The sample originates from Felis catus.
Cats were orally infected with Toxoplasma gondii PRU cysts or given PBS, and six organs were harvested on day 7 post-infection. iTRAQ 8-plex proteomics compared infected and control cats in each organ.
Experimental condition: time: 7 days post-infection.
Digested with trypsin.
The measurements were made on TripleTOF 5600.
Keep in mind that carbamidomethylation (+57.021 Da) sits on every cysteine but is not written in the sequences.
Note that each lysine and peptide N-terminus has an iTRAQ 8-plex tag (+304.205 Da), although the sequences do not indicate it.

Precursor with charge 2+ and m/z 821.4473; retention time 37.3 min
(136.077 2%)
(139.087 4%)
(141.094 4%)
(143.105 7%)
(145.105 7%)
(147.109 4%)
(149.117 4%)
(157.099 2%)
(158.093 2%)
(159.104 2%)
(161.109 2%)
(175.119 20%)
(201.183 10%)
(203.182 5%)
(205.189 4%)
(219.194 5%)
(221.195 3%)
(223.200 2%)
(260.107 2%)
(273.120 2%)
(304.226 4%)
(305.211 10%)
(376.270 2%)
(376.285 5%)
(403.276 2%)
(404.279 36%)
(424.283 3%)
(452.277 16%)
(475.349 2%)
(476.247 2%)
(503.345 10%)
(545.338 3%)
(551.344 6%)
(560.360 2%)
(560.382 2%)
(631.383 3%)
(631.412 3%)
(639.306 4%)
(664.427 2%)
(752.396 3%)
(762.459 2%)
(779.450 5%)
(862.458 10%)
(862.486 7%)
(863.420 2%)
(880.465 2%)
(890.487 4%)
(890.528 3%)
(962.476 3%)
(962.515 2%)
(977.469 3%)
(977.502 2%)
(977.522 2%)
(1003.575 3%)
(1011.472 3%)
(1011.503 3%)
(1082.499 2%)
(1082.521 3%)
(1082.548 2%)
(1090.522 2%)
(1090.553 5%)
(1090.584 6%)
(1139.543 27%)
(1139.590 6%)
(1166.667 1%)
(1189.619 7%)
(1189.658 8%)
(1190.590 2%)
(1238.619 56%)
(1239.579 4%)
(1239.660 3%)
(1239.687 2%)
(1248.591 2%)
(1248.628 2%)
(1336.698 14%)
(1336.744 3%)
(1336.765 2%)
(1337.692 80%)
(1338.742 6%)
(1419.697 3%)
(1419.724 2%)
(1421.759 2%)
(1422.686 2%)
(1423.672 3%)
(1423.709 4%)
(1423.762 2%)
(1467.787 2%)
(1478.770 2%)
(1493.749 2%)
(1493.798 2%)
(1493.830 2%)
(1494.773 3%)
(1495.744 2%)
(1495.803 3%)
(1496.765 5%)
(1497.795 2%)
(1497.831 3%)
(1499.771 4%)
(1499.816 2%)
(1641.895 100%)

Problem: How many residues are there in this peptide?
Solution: A total of 12 residues.

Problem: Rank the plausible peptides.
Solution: {"VVGAMQLYSVDR": "99%"}

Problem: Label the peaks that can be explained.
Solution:
ion	m/z
immonium Y	136.08
y1-NH3	158.09
y1	175.12
int. GAM	260.11
y2-NH3	273.12
intact tag	305.21
a1	376.29
b1	404.28
a2	475.35
y4	476.25
b2	503.35
b3	560.36
b4	631.41
y5	639.31
y6	752.40
b5	762.46
y7-H2O	862.46
y7-NH3	863.42
y7	880.47
b7	1003.58
y8	1011.50
y9	1082.52
y10	1139.54
b8	1166.67
y11	1238.62
b11	1467.79
prec	1641.90